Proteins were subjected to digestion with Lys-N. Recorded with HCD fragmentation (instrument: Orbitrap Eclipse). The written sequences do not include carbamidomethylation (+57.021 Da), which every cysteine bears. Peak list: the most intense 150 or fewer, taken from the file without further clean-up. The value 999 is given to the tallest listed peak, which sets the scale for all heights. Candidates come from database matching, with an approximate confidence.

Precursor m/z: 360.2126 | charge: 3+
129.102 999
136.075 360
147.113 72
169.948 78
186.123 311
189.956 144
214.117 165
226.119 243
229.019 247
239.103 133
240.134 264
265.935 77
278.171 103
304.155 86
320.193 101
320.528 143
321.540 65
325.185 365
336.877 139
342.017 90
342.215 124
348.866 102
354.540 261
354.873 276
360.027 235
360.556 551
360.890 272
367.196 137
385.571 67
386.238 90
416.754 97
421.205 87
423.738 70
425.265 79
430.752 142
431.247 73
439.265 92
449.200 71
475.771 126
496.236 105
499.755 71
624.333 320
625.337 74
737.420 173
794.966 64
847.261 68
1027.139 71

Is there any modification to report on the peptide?
None to report.

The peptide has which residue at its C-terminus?
G = glycine.

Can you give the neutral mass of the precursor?
1077.616 Da, found by subtracting 1.00728 from the m/z and multiplying the difference by 3.

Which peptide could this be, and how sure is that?
1) KNVIKEKYG: near certain, 99%

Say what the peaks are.
b3-NH3 = 325.185 | Imm-Y = 136.075 | y5 = 624.333 | p-NH3+++ isotope = 354.873 | p-NH3+++ = 354.540 | b2-NH3 = 226.119 | y6 = 737.420 | y3 = 367.196 | y2 = 239.103 | y8++ = 475.771 | b3 = 342.215 | y4 = 496.236 | internal KEK = 386.238 | internal EKY = 421.205 | y5-NH3++ = 304.155 | y5 isotope = 625.337

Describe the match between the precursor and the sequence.
-2.1 ppm, based on a calculated m/z of 360.2134.

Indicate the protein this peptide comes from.
Alpha-enolase (ENO1, P06733), residues 193 to 201.

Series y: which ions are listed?
y2, y3, y4, y5, y6 and y8.